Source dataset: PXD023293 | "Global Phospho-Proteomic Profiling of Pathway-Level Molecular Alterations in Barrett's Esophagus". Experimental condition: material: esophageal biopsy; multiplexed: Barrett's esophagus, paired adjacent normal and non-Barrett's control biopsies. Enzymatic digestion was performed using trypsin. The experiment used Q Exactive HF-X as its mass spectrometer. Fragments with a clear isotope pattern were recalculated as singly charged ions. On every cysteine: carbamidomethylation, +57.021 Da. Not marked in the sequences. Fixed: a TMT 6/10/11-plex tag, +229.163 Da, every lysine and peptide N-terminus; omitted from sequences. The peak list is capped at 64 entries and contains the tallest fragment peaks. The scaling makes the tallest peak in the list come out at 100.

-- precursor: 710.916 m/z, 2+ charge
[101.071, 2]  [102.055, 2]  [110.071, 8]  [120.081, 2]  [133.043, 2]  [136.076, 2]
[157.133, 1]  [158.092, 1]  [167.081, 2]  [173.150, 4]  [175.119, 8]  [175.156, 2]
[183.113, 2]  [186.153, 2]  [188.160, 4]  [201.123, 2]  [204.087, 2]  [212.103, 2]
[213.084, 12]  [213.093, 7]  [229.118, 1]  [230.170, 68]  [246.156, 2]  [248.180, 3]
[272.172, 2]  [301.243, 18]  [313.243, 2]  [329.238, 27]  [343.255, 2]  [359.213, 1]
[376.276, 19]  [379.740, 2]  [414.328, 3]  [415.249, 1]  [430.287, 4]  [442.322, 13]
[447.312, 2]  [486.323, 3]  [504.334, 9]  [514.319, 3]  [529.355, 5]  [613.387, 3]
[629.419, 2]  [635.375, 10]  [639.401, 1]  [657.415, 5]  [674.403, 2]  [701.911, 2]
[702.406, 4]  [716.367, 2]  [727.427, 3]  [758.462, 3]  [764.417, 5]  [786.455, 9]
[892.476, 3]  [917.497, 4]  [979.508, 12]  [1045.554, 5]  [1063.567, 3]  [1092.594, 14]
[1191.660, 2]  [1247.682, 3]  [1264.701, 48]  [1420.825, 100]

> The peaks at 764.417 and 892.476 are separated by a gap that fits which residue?
Measured gap 128.059 versus residue mass 128.059: a match to glutamine (Q).

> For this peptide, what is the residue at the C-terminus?
The residue is lysine (K).

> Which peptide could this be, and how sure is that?
VLSQEMQK (99%)

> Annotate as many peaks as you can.
1420.825 parent; 230.170 cleaved tag; 329.238 b1; 376.276 y1; 301.243 a1; 1092.594 y7; 442.322 b2; 979.508 y6; 635.375 y3; 786.455 b5; 504.334 y2; 1045.554 b7; 764.417 y4; 529.355 b3; 657.415 b4; 702.406 parent-NH3++; 917.497 b6; 486.323 y2-H2O; 892.476 y5; 414.328 a2; 758.462 a5; 102.055 imm(E); 701.911 parent-H2O++; 101.071 imm(Q); 629.419 a4; 639.401 b4-H2O

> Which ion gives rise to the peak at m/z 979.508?
The peak at m/z 979.508 is y6: the last 6 residues (SQEMQK), charge 1+.

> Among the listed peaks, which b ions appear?
b1, b2, b3, b4, b5, b6 and b7.

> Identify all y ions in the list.
y1, y2, y3, y4, y5, y6 and y7.